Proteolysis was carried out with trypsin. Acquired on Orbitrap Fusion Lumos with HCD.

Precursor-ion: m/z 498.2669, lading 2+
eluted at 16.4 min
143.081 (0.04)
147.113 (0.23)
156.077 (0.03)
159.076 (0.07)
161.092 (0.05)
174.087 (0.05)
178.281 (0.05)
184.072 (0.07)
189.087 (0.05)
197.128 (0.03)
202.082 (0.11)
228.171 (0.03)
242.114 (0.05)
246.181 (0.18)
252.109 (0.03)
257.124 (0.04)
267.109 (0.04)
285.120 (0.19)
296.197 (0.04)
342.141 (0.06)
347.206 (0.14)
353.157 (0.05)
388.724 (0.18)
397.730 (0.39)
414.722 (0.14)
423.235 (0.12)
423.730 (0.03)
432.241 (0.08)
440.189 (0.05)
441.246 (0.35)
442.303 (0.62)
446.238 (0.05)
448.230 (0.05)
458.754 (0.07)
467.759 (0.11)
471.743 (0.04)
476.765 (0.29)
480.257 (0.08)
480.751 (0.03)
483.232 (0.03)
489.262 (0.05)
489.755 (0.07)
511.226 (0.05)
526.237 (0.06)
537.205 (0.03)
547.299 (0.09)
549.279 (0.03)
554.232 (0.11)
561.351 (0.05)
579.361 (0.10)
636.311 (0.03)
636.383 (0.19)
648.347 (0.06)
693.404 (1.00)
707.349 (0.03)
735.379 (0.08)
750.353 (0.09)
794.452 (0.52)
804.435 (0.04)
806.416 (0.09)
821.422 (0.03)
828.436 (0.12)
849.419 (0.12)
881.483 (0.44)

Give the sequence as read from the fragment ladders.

With a charge of 2+, the precursor at m/z 498.2669 amounts to 994.519 Da as a neutral molecule.

y series, read from the C-terminus, beginning at water plus a proton (19.018):
y1 147.113: +128.095 = K
y2 246.181: +99.068 = V
y4 442.303: +196.122 = a gap that may be P + V (this step gives no order)
y5 579.361: +137.058 = H
y6 636.383: +57.022 = G
y7 693.404: +57.021 = G
y8 794.452: +101.048 = T
y9 881.483: +87.031 = S
Last y ion to MH+: 114.04 = a mass that would fit N, or G + G

We read the b series from the N-terminus, starting from a proton (1.007):
b2 202.082: +201.075 = a gap that may be N + S (this step gives no order)
b(n) 554.232: +352.150 = residues left unassigned
b(n) 750.353: +196.121 = a gap that may be P + V (this step gives no order)
b(n) 849.419: +99.066 = V
Last b -> MH+ - H2O (whole peptide): 128.10 = K

Sequence with mass gaps: [114.04 Da]STGGH[196.121 Da]VK.

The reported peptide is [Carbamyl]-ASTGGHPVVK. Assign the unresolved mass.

[Carbamyl]-A accounts for the 114.04 gap (calc. 114.043).
PV accounts for the 196.121 gap (calc. 196.121).
The peptide's calculated mass is 994.520 Da.

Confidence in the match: 0.85
Peak identities: {"147.113": "y1", "159.076": "int. TG", "161.092": "int. ST-CO", "174.087": "a2", "184.072": "b2-H2O", "189.087": "int. ST", "197.128": "int. PV", "202.082": "b2", "228.171": "y2-H2O", "246.181": "y2", "252.109": "int. GGH", "285.120": "b3-H2O", "296.197": "int. PVV", "342.141": "b4-H2O", "347.206": "y7 2+", "353.157": "int. TGGH", "388.724": "y8-H2O 2+", "397.730": "y8 2+", "432.241": "y9-H2O 2+", "441.246": "y9 2+", "442.303": "y4", "489.262": "p-H2O 2+", "489.755": "p-NH3 2+", "526.237": "a6", "554.232": "b6", "579.361": "y5", "636.383": "y6", "693.404": "y7", "750.353": "b8", "794.452": "y8", "821.422": "a9", "849.419": "b9", "881.483": "y9"}